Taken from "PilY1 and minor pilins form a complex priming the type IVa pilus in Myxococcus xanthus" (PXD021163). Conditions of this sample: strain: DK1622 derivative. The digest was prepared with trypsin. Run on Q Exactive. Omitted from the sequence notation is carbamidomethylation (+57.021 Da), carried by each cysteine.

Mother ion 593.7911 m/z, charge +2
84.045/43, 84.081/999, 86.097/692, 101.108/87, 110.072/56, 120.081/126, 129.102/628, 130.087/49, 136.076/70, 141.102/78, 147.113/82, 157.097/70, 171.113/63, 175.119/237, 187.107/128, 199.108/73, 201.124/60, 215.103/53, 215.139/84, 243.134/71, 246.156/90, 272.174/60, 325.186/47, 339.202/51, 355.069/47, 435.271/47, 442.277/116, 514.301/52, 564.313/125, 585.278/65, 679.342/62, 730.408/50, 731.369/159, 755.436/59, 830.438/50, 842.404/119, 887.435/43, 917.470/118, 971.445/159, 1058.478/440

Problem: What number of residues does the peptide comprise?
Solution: A total of 9 residues.

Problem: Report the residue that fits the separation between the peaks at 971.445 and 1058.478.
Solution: The residue matching the gap of 87.033 is serine (S), residue mass 87.032.

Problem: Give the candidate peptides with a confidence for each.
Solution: KSEYDEFLR
Est. probability: 0.99

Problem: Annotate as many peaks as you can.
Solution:
  84.05 Imm-E-H2O
  84.08 Imm-K-NH3
  86.10 Imm-L/I
  101.11 a1
  120.08 Imm-F
  136.08 Imm-Y
  175.12 y1
  199.11 b2-NH3
  435.27 y3
  564.31 y4
  585.28 p-NH3^2
  679.34 y5
  842.40 y6
  971.45 y7
  1058.48 y8

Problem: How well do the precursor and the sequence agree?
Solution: Since the calculated m/z is 593.7906, the error works out to +0.9 ppm.

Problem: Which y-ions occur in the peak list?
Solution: y1, y3, y4, y5, y6, y7 and y8.